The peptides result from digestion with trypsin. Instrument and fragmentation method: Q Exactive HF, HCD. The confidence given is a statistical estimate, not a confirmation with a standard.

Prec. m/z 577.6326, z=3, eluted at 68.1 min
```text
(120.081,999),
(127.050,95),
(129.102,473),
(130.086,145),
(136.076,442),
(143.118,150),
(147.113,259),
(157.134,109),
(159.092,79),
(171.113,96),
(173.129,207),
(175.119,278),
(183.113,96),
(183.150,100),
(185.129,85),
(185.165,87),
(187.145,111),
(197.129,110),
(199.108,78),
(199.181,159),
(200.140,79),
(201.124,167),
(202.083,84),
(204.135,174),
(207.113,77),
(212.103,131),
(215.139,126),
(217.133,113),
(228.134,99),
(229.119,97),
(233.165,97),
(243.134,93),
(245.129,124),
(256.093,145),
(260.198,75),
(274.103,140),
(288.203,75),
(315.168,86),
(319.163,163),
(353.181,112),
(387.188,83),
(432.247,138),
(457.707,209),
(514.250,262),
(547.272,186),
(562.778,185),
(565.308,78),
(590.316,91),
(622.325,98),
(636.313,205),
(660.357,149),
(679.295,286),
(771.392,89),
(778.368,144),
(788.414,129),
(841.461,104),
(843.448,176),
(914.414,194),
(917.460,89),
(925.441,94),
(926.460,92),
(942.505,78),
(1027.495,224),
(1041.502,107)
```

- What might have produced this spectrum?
  GSEILSNLEQIDLN[Deamidated]GK - 99%

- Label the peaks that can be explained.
  127.050 b2-H2O; 129.102 y1-H2O; 130.086 y1-NH3; 147.113 y1; 204.135 y2; 256.093 b3-H2O; 274.103 b3; 315.168 LSN internal; 319.163 y3; 387.188 b4; 432.247 y4; 547.272 y5; 660.357 y6; 771.392 y7-NH3; 788.414 y7; 917.460 y8

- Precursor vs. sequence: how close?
  m/z calculated: 577.6317. Resulting error: +1.5 ppm.

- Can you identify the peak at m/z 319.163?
  The ion y3 gives the peak at m/z 319.163; it corresponds to the last 3 residues (NGK), charge 1+.

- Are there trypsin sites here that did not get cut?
  No.

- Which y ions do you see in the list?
  y1, y2, y3, y4, y5, y6, y7 and y8.